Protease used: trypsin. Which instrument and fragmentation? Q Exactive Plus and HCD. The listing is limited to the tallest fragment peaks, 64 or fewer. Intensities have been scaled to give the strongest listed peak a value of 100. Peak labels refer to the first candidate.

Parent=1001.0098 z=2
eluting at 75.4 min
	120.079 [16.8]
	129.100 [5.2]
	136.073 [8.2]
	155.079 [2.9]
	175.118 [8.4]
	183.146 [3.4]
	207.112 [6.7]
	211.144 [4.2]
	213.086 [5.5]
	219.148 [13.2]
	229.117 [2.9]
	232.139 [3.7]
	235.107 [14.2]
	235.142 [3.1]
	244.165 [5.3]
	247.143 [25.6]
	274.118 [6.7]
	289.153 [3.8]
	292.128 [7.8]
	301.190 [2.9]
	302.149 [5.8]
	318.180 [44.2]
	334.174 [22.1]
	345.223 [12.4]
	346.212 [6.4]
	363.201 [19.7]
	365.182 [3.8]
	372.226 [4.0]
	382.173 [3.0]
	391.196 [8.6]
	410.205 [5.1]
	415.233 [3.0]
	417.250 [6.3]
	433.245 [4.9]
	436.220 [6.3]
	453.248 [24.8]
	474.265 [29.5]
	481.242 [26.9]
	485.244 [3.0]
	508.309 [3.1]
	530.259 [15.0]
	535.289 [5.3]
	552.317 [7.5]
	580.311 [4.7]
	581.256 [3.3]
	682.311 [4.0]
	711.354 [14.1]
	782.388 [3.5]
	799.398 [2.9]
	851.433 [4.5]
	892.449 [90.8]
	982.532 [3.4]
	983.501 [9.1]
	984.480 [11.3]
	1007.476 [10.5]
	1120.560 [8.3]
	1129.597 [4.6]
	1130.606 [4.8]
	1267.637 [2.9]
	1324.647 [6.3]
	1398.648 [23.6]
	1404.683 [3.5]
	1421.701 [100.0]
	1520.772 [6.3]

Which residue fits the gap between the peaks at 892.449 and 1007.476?
The observed gap, 115.027, agrees with the residue mass of aspartate (D), 115.027.

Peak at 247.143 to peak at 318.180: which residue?
Gap of 71.037 observed, consistent with residue mass 71.037 for alanine (A).

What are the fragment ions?
y1	175.118
y2	232.139
y6	682.311
y8	892.449
y9	1007.476
y10	1120.560
y11	1267.637
y12	1324.647
y13	1421.701
y13++	711.354
y14	1520.772
b2	247.143
b3	318.180
b4	481.242
b5	580.311
y13-NH3	1404.683
a2	219.148
a4	453.248
a5	552.317
int(AY-CO)	207.112
int(PI)	211.144
int(DP)	213.086
int(LD)	229.117
int(AY)	235.107
int(PGF)	302.149
int(VAY)	334.174
int(PGFL)	415.233
int(VAYV)	433.245
int(PGFLD)	530.259
imm F	120.079
imm Y	136.073

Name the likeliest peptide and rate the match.
FVAYVPGFLDPITYGEGR
Conf.: secure, 99%